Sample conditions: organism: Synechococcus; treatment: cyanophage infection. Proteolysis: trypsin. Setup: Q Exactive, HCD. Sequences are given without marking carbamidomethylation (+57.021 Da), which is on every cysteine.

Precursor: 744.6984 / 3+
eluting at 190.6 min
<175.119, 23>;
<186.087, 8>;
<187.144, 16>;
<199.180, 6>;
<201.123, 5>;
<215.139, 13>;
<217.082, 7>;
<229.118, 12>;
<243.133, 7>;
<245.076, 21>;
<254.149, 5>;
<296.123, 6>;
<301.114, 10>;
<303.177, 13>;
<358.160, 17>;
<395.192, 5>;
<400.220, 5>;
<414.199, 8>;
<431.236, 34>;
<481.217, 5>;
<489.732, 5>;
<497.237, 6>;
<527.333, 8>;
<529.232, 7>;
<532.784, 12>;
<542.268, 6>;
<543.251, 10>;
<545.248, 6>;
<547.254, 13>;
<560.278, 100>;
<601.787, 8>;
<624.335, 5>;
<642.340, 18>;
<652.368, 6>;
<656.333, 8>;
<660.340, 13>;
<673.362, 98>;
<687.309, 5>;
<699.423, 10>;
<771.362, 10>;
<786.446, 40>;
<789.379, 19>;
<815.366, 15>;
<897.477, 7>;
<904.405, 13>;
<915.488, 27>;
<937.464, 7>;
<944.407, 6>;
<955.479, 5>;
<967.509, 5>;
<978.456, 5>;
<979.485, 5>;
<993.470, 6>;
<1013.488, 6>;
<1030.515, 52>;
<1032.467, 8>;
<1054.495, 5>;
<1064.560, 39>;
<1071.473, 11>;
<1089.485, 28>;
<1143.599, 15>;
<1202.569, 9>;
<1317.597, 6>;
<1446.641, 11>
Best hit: TLGQM[Oxidation]LEDGQLDELIEQQR - almost certain, 99%
Elemental formula: C92H154N26O36S
Error: -0.3 ppm
Intensity explained: 75%
Precursor neutral mass: 2231.073 Da
Assignments:
- y1, 175.12
- y2, 303.18
- y3, 431.24
- y4, 560.28
- y5, 673.36
- y6, 786.45
- y7, 915.49
- y8, 1030.52
- y9, 1143.60
- b2, 215.14
- b4, 400.22
- b5, 547.25
- b6, 660.34
- b7, 789.38
- b8, 904.41
- b10, 1089.49
- b11, 1202.57
- b12, 1317.60
- b13, 1446.64
- y4-18, 542.27
- y4-17, 543.25
- y5-17, 656.33
- y7-18, 897.48
- y8-17, 1013.49
- b3-18, 254.15
- b9-17, 944.41
- b10-18, 1071.47
- a2, 187.14
- internal-GQ, 186.09
- internal-LD-28, 201.12
- internal-ED-28, 217.08
- internal-LD, 229.12
- internal-LE, 243.13
- internal-ED, 245.08
- internal-DGQ, 301.11
- internal-LED, 358.16
- internal-DGQL, 414.20